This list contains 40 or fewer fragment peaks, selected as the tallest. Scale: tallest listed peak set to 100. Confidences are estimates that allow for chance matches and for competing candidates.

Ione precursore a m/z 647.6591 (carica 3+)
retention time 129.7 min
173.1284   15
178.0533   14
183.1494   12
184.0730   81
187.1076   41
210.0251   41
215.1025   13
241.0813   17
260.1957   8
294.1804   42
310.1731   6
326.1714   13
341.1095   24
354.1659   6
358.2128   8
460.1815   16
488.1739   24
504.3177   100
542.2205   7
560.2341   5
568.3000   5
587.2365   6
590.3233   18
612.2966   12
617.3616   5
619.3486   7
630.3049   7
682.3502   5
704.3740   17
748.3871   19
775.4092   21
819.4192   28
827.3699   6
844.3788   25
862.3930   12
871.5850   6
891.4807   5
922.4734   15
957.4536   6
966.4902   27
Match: EDNFVKELFAEDPLFK
Estimated confidence: 0.90
PTMs: none; Elemental formula: C91H133N19O28; Calculated monoisotopic mass: 1939.9567 Da; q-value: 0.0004; Protein: Fetuin B (fetub, A0A1S3KK24); Protein positions: 497-512; Protein's organism: Salmo salar; Specificity: one end was not made by the enzyme
Marked peaks: y2 (294.1804) | y5++ (310.1731) | DPL internal (326.1714) | b3-H2O (341.1095) | PLF internal (358.2128) | b4-H2O (488.1739) | y4 (504.3177) | y5 (619.3486) | y6 (748.3871) | y7 (819.4192) | b7-H2O (844.3788) | b7 (862.3930) | y8 (966.4902)

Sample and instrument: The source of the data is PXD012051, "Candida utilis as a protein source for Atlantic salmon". This one is from Salmo salar. The protease used was trypsin. The spectra were recorded on Q Exactive.